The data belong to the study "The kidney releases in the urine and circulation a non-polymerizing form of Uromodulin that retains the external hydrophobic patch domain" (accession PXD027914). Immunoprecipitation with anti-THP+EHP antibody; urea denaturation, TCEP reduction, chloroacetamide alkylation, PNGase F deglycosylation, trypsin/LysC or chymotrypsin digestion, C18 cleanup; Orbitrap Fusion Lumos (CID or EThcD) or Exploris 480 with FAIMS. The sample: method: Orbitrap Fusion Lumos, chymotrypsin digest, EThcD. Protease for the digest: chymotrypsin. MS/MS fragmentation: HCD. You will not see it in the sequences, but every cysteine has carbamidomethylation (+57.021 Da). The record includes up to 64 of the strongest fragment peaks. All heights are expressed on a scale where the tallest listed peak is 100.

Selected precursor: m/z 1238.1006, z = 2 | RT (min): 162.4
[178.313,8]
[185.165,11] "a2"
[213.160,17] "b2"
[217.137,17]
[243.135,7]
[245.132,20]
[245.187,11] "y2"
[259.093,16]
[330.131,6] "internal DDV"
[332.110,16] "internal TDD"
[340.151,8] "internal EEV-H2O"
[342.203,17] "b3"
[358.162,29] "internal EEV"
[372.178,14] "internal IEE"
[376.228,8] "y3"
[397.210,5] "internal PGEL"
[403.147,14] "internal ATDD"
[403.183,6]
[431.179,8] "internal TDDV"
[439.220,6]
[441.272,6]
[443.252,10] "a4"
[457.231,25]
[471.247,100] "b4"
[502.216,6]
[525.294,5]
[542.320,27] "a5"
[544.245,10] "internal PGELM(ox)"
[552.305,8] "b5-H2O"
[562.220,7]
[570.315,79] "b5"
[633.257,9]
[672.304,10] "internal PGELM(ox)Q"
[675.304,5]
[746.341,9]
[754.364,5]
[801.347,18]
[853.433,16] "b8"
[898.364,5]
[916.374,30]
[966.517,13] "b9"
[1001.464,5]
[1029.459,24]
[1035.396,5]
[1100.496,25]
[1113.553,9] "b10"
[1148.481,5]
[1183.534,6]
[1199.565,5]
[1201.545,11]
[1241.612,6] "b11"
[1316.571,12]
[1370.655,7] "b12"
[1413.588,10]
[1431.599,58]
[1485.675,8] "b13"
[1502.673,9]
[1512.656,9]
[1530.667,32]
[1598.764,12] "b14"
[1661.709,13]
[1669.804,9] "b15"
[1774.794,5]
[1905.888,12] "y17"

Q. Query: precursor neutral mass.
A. 2474.187 Da, which is the difference m/z − 1.00728 multiplied by 2.

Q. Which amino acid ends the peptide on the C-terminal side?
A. L/I = leucine or isoleucine.

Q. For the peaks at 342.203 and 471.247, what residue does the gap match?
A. They sit 129.044 apart, and that matches glutamate (E) (residue mass 129.043).

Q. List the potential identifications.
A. VIEEVPGELM(ox)QEDLATDDVMLL - secure, 99%

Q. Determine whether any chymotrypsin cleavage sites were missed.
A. The sequence shows 3: after L9, L14 and L21.